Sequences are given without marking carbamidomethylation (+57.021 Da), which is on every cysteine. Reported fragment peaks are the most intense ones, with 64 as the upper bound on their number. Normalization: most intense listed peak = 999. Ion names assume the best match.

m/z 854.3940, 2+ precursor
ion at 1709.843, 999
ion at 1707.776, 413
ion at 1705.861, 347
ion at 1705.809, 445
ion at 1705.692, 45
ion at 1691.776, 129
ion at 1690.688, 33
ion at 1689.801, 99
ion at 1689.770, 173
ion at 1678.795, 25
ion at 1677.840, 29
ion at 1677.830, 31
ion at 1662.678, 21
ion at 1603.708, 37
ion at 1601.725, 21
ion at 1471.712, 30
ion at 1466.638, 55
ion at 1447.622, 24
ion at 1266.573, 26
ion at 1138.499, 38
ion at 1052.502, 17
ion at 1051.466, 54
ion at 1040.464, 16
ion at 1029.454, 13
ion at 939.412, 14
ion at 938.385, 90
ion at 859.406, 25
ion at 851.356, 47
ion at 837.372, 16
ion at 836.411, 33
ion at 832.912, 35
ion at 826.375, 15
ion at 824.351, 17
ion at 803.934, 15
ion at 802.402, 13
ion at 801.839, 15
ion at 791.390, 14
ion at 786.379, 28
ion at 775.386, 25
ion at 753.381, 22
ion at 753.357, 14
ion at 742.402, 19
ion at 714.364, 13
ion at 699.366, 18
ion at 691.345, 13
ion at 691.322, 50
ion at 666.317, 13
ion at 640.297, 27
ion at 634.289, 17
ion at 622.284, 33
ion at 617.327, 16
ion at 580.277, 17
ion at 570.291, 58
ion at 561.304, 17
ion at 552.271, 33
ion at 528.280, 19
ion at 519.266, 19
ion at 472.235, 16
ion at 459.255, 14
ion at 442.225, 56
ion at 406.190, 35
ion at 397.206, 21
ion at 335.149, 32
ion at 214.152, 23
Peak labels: 335.149 y(2) +CR, 406.190 y(3) +A, 519.266 y(4) +L, 634.289 y(5) +D, 691.322 y(6) +G, 851.356 y(7) +C, 938.385 y(8) +S, 1051.466 y(9) +L, 1138.499 y(10) +S, 1266.573 y(11) +Q, 1466.638 y(13) +AE, 442.225 b(4), 570.291 b(5) +Q, 552.271 b(5)-H2O, 640.297 b(6)-NH3, 753.381 b(7)-NH3, 214.152 a(2), 1707.776 precursor
Call: QIAEQSLSCGDLACR
ID confidence: 99%
Competing matches: none in contention
Modifications: only the fixed ones
Molecular formula: C67H114N22O26S2
Monoisotopic mass: 1706.7716 Da
Error: +1.1 ppm
Bond coverage: 11 of 14
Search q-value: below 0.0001
Observed mass: 1706.773 Da
Order taken from the database: Q1-I2, A3-E4, C14-R15

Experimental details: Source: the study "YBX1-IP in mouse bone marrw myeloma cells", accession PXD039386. Organism(s): Mus musculus. Experimental condition: material: bone marrow myeloma cells; treatment: immunoprecipitation with anti-YBX1 antibody; extract: YBX1 immunoprecipitate, in-gel trypsin digest. Digestion enzyme: trypsin. Spectra were acquired by CID fragmentation; the instrument was Q Exactive HF.